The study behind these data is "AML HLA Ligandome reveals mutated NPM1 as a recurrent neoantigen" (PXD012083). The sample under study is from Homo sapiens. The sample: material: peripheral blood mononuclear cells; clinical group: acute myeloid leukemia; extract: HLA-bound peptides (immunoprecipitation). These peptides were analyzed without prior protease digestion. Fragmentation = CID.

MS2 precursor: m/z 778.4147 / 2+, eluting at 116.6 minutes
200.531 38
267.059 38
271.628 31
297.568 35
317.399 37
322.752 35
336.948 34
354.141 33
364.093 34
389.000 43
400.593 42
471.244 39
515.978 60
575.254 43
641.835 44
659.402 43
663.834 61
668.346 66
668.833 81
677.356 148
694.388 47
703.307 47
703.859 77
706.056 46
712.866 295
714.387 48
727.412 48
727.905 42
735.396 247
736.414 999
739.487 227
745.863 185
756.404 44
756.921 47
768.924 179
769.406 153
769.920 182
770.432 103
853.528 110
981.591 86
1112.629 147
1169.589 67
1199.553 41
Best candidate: TDQVMQNPRVLAAL (prob. 99%)
Mods: none
Formula: C66H114N20O21S
Mass error: -2.5 ppm
Cleavages seen: 9 of 13
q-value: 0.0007
Protein: Nucleosome assembly protein 1-like 4 (NAP1L4, Q99733)
Protein positions: 28-41
Organism: Homo sapiens
Residues the ladder does not order: D2-V4, P8-V10
Assignments: b13++ at 712.866 | y7 at 739.487 | precursor-NH3++ at 769.920 | precursor-H2O++ at 769.406 | b12++ at 677.356 | y10 at 1112.629 | y8 at 853.528 | y9 at 981.591 | b12-NH3++ at 668.833 | b13-H2O++ at 703.859 | b10 at 1169.589 | b12-H2O++ at 668.346 | b6 at 703.307 | b11++ at 641.835 | b5 at 575.254 | y13++ at 727.905